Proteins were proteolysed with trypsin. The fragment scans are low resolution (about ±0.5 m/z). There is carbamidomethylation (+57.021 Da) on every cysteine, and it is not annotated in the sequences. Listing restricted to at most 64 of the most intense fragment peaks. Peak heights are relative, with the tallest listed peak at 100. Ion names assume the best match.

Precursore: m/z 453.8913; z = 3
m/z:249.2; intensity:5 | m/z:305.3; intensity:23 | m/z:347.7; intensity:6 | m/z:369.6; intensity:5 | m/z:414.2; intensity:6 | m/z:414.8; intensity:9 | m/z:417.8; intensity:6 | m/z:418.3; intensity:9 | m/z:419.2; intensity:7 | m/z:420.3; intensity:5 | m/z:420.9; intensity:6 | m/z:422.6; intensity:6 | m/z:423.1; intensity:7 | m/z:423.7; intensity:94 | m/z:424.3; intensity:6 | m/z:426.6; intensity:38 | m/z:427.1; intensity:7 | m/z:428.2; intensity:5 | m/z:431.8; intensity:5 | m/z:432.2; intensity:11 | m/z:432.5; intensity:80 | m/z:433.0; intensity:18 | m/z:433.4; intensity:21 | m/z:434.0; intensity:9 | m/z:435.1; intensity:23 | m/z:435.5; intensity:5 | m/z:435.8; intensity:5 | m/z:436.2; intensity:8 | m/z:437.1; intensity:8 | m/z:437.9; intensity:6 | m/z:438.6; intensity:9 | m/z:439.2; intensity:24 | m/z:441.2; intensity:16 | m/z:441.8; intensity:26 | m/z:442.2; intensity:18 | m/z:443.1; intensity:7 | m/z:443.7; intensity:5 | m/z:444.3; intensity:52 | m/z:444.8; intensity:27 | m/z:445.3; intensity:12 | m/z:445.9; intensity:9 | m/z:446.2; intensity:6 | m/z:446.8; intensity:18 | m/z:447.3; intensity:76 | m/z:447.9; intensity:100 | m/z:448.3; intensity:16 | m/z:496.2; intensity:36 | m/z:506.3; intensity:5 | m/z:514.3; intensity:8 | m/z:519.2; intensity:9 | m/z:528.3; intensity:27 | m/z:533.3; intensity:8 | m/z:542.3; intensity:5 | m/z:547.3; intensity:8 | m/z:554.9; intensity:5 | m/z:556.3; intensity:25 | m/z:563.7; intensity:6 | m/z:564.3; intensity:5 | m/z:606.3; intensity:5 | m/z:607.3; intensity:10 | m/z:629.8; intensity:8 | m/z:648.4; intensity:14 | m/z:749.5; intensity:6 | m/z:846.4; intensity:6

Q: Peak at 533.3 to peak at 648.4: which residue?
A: The difference is 115.1, which corresponds to aspartate (D), residue mass 115.0.

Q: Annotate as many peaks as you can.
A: y3 +ASK 305.3; y5 +LD 533.3; y6 +D 648.4; y7 +T 749.5; y8 +P 846.4; y8^2 423.7; y10^2 +KH 556.3; y11^2 +M(+15.99) 629.8; b2 +TM(+15.99) 249.2; b4 +KH 514.3; b9^2 528.3; b10^2 +A 563.7; b11^2 +S 607.3; b4-H2O 496.2; b9-H2O^2 519.2; precursor-H2O^3 447.9

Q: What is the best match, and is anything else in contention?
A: TM(+15.99)KHPTDLDASK (99%)

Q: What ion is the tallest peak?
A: The peak at m/z 447.9 belongs to precursor-H2O^3, i.e. the whole peptide after loss of water.